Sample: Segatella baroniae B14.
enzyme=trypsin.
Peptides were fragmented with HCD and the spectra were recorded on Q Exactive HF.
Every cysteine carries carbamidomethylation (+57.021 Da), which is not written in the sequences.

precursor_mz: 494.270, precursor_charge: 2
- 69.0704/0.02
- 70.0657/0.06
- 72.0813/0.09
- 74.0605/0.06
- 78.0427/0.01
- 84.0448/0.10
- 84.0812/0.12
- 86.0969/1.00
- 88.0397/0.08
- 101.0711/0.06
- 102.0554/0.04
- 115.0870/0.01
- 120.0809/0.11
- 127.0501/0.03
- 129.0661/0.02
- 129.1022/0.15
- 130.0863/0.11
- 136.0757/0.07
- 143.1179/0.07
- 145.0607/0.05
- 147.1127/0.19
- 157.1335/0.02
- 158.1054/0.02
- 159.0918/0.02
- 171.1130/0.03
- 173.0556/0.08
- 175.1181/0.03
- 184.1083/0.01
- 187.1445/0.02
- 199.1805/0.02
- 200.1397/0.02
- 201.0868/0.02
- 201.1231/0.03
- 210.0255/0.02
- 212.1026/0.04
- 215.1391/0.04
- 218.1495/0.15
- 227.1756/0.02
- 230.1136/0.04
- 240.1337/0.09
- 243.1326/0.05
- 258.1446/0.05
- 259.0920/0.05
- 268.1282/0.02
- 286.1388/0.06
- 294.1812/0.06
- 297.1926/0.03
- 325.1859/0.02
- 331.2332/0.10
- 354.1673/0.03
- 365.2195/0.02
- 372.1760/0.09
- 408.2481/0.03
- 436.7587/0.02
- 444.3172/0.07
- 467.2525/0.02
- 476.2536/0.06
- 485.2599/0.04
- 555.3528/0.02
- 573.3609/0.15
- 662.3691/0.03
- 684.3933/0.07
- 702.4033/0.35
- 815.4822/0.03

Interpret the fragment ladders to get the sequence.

For precursor m/z 494.270 and charge 2+: neutral mass 986.525 Da.

The y ladder begins at 19.018 (water plus a proton) and is read from the C-terminus:
y1 147.1127: +128.0949 = K
y2 218.1495: +71.0368 = A
y3 331.2332: +113.0837 = L/I
y4 444.3172: +113.0840 = L/I
y5 573.3609: +129.0437 = E
y6 702.4033: +129.0424 = E
y7 815.4822: +113.0789 = L/I
Difference between MH+ and the last y ion: 172.05 = possibly D + G (order not shown)

Here is the b series, read from the N-terminus and starting from a proton (1.007):
b2 173.0556: +172.0483 = possibly D + G (order not shown)
b3 286.1388: +113.0832 = L/I

Together the steps give [gap 172.0483]LEELLAK, with each open stretch written as its mass. Mass does not tell L from I, so L stands for either.

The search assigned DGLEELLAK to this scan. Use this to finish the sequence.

172.0483 Da is DG, whose residues add up to 172.048.
The peptide's calculated mass is 986.528 Da.

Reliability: confident
Identified fragments:
  84.0448 imm E-H2O
  84.0812 imm K-NH3
  86.0969 imm L/I
  88.0397 a1
  102.0554 imm E
  129.1022 y1-H2O
  130.0863 y1-NH3
  143.1179 int. GL-CO
  145.0607 a2
  147.1127 y1
  171.1130 int. GL
  173.0556 b2
  199.1805 int. LL-CO
  200.1397 y2-H2O
  201.1231 y2-NH3
  215.1391 int. LE-CO
  218.1495 y2
  227.1756 int. LL
  243.1326 int. LE
  258.1446 a3
  259.0920 int. EE
  268.1282 b3-H2O
  286.1388 b3
  331.2332 y3
  354.1673 int. LEE-H2O
  372.1760 int. LEE
  408.2481 y7^2+
  436.7587 y8^2+
  444.3172 y4
  485.2599 int. LEEL
  555.3528 y5-H2O
  573.3609 y5
  684.3933 y6-H2O
  702.4033 y6
  815.4822 y7